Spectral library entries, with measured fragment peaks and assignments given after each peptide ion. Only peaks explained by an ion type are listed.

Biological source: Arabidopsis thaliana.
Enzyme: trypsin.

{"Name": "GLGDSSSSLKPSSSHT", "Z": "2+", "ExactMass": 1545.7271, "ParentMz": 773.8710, "masses": [615.2723, 764.8670, 743.3646, 688.8169, 1117.5409, 1030.5128, 943.4843, 143.1180, 1204.5875, 257.1246, 602.7952, 597.2622, 200.1387, 1376.6460, 171.1126, 1290.6244, 714.3452, 679.8141, 932.4659, 343.1609, 804.3778, 430.1955, 856.4489, 673.2759, 786.3600, 496.2148, 593.7889, 1099.5359, 228.1367, 499.2185], "heights": [1000, 772, 378, 376, 259, 247, 245, 233, 229, 202, 185, 178, 177, 155, 144, 142, 138, 131, 119, 113, 96, 94, 92, 66, 65, 49, 47, 45, 43, 41], "label": ["y6+", "parent-H2O++", "y7+", "y14++", "y11+", "y10+", "y9+", "a2+", "y12+", "y2+", "y12++", "y6-H2O+", "a3+", "y14+", "b2+", "b14+", "b15++", "y14-H2O++", "b10+", "b4+", "b9+", "b5+", "y8+", "b8-H2O+", "b9-H2O+", "internal-PSSSH", "b13-NH3++", "b12-NH3+", "b3+", "b6-H2O+"]}
How sure: confident, 99%

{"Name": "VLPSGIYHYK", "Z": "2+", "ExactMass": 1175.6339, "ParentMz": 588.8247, "masses": [482.7479, 964.4792, 867.4374, 185.1644, 780.4009, 655.3154, 447.2332, 310.1812, 213.1607], "heights": [1000, 914, 578, 335, 305, 266, 178, 114, 81], "label": ["y8++", "y8+", "y7+", "a2+", "y6+", "internal-PSGIYH", "y3+", "y2+", "b2+"]}
How sure: confident, 99%

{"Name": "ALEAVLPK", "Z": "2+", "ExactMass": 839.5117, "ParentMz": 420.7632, "masses": [244.1646, 157.1332, 656.3926, 300.1543, 185.1264, 527.3517, 357.2482, 201.0863, 226.1541, 147.1124, 638.3846, 243.1326, 314.1695, 215.1381, 413.2385, 456.3168, 282.1434, 769.4820, 385.2462, 211.1441, 173.0923, 228.6624], "heights": [1000, 923, 838, 315, 271, 241, 225, 160, 145, 114, 94, 83, 70, 70, 70, 63, 60, 54, 44, 40, 17, 13], "label": ["y2+", "a2+", "y6+", "internal-EAV", "b2+", "y5+", "y3+", "internal-EA", "y2-H2O+", "y1+", "y6-H2O+", "internal-LE", "b3+", "internal-LE-CO", "internal-LEAV", "y4+", "internal-EAV-H2O", "y7+", "y7++", "internal-LP", "internal-EA-CO", "y4++"]}
How sure: probable, 85%
Alternative assignments: AIEAVLPK (unlikely, 15%)

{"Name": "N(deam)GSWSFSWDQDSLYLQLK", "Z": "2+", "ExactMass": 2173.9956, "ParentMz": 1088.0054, "masses": [1495.7378, 1642.8004, 1408.7065, 1222.6260, 159.0912, 501.3364, 664.4003, 1107.5952, 388.2585, 864.5141, 979.5428, 515.1872, 428.1540, 371.2281, 418.1685, 274.1172, 662.2534, 260.1948, 147.1122, 533.1987, 370.2432, 260.0862, 505.2001, 446.1624, 777.4812, 389.1430, 242.1490, 256.1063, 246.1228, 405.2127, 207.1134, 242.0753, 316.1498, 235.1079], "heights": [1000, 655, 633, 604, 399, 305, 257, 180, 174, 161, 135, 126, 118, 107, 96, 94, 87, 82, 81, 55, 54, 53, 49, 46, 42, 37, 32, 31, 26, 26, 25, 23, 22, 17], "label": ["y12+", "y13+", "y11+", "y10+", "W immonium", "y4+", "y5+", "y9+", "y3+", "y7+", "y8+", "b5-H2O+", "b4-H2O+", "y3-NH3+", "a4+", "internal-SW", "b6-H2O+", "y2+", "y1+", "b5+", "y3-H2O+", "b3+", "a5+", "b4+", "y6+", "internal-SWD", "internal-LQ", "internal-SW-H2O", "internal-SW-CO", "internal-YLQ", "internal-SF-CO", "b3-H2O+", "internal-DSL", "internal-SF"]}
How sure: confident, 99%